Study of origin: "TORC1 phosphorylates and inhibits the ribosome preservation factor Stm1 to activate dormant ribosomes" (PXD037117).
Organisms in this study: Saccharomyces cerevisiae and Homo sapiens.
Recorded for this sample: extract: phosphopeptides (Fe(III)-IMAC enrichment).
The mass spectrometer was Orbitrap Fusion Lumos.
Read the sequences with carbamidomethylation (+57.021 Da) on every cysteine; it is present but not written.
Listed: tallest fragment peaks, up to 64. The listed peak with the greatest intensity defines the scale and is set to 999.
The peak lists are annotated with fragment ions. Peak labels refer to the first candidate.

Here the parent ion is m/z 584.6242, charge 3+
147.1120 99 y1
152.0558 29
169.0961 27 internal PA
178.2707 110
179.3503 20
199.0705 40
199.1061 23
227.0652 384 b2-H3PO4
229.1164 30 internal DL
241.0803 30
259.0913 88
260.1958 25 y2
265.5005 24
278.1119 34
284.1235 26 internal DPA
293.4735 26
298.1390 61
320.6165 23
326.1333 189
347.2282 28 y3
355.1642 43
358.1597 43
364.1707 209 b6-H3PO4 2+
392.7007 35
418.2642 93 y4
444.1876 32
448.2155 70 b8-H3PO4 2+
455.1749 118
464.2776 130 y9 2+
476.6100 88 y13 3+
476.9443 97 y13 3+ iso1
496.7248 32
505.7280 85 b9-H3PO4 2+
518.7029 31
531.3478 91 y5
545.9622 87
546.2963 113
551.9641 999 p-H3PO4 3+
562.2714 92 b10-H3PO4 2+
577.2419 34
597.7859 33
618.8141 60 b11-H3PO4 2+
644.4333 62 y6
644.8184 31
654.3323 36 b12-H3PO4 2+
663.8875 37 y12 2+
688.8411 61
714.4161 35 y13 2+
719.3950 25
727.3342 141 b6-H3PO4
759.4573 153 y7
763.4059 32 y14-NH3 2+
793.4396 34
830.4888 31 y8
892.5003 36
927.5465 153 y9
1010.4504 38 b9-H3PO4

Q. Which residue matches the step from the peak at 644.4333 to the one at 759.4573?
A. The gap comes to 115.0240. The residue that fits is aspartate (D), residue mass 115.0269.

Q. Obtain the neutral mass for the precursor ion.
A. 1750.851 Da, obtained as 3 × (m/z − 1.00728).

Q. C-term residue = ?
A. Lysine, written K.

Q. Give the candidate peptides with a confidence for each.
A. [Acetyl]-S[Phospho]DTKRDPADLLASLK 0.98